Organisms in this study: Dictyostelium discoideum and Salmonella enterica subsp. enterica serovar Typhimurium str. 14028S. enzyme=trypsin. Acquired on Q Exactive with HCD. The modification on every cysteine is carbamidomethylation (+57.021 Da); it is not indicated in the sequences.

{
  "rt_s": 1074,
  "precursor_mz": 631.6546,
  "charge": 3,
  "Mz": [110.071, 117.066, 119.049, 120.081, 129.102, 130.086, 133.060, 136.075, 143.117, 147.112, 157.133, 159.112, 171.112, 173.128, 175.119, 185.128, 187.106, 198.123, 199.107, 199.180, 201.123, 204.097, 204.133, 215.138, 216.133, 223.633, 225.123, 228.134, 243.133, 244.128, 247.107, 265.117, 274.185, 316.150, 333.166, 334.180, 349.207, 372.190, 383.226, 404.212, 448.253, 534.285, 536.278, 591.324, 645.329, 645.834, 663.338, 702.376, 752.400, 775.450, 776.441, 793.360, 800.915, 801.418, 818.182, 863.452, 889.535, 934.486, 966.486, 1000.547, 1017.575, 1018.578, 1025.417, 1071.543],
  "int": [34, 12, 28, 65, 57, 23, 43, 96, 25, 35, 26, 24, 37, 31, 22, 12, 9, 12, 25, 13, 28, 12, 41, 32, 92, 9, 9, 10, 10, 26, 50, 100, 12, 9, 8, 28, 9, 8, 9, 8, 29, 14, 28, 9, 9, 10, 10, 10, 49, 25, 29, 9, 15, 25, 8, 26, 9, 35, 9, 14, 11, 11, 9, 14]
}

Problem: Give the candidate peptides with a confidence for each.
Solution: EYPTLAFHASITNPFGK, probability 0.99

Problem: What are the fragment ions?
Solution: 110.071 (imm H), 120.081 (imm F), 129.102 (y1-H2O), 130.086 (y1-NH3), 136.075 (imm Y), 147.112 (y1), 157.133 (int. LA-CO), 171.112 (int. PT-CO), 173.128 (int. SI-CO), 185.128 (int. LA), 187.106 (y2-NH3), 199.107 (int. PT), 201.123 (int. SI), 204.133 (y2), 215.138 (int. TL), 265.117 (a2), 334.180 (y3-NH3), 383.226 (int. PTLA), 448.253 (y4), 534.285 (y15^3), 536.278 (y10^2), 645.329 (y12^2), 645.834 (y12^2+i), 663.338 (y6), 752.400 (y14^2), 776.441 (y7), 800.915 (y15^2), 801.418 (y15^2+i), 863.452 (y8), 934.486 (y9), 1071.543 (y10)